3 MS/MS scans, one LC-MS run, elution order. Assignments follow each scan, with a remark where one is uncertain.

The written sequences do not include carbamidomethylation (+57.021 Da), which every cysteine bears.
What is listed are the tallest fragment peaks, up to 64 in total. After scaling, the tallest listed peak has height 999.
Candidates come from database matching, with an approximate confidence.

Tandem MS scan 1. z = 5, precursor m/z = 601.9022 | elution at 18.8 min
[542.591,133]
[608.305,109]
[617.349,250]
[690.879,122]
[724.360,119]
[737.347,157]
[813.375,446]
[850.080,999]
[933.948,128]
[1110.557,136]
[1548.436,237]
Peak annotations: 850.080: y22+++, 813.375: y13++, 617.349: b12-H2O++, 737.347: y6, 542.591: y13+++, 690.879: b13++, 608.305: y5
Call: LDTKPVSRPVASEPVDREYEEYNSPK
P(correct): 60%
Could also be: none of these (40%)
Neutral mass: 3004.475 Da

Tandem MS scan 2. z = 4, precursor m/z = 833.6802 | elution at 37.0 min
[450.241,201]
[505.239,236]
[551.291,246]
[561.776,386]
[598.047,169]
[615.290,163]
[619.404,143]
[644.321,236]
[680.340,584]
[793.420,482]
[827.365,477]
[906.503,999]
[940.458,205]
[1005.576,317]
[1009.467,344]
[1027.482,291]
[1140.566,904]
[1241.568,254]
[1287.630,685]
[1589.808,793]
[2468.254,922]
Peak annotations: 906.503: y8, 1140.566: b11, 1589.808: y15, 1287.630: b12, 680.340: y6, 793.420: y7, 827.365: b8, 561.776: b11-H2O++, 1009.467: b10-H2O, 1005.576: y9, 1027.482: b10, 551.291: y5, 505.239: b10-H2O++, 644.321: b12++, 940.458: b9, 450.241: y4, 615.290: b6
Call: RASENGPDLSIFVGDLAPDVSDAVLLETFAGR
P(correct): 90%
Backbone bonds with an ion: 13 of 31
Neutral mass: 3330.692 Da

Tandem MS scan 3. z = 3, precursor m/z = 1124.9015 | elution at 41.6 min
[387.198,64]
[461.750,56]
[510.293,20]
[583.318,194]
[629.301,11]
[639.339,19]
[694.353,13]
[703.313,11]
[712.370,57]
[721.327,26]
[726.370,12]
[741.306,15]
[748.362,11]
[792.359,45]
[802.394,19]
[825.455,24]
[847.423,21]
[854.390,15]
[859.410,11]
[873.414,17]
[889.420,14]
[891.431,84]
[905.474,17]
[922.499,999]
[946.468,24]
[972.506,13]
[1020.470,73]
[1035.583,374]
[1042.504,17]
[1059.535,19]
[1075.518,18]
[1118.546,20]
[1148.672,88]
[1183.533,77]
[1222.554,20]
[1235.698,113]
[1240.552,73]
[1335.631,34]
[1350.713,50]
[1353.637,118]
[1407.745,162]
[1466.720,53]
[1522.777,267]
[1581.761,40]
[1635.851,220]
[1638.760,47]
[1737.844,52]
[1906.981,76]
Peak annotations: 922.499: y8, 1035.583: y9, 1522.777: y14, 1635.851: y15, 583.318: y5, 1407.745: y13, 1353.637: b12, 1235.698: y11, 1148.672: y10, 891.431: b8, 1183.533: b10, 1906.981: y18, 1020.470: b9, 1240.552: b11, 387.198: y3, 712.370: y6, 461.750: y8++, 1466.720: b13, 1737.844: b16, 1350.713: y12, 1638.760: b15, 792.359: b7, 1581.761: b14, 1335.631: b12-H2O, 721.327: b6, 825.455: y7, 510.293: internal PIEAV, 1222.554: b11-H2O, 639.339: internal PIEAVE, 873.414: b8-H2O, 905.474: y8-NH3, 694.353: y6-H2O, 703.313: b6-H2O
Call: YMSPIEAVEYGLIDGVIDGDSIIPLEPVPDR
P(correct): 99%
Backbone bonds with an ion: 22 of 30
Neutral mass: 3371.683 Da

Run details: The sample originates from Arabidopsis thaliana. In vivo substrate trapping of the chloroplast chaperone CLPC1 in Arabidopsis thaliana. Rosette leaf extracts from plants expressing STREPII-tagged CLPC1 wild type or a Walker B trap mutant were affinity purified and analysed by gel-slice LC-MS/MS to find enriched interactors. Conditions of this sample: material: rosette leaf, StrepTactin affinity eluate. Proteins were proteolysed with trypsin. Spectra from Q Exactive.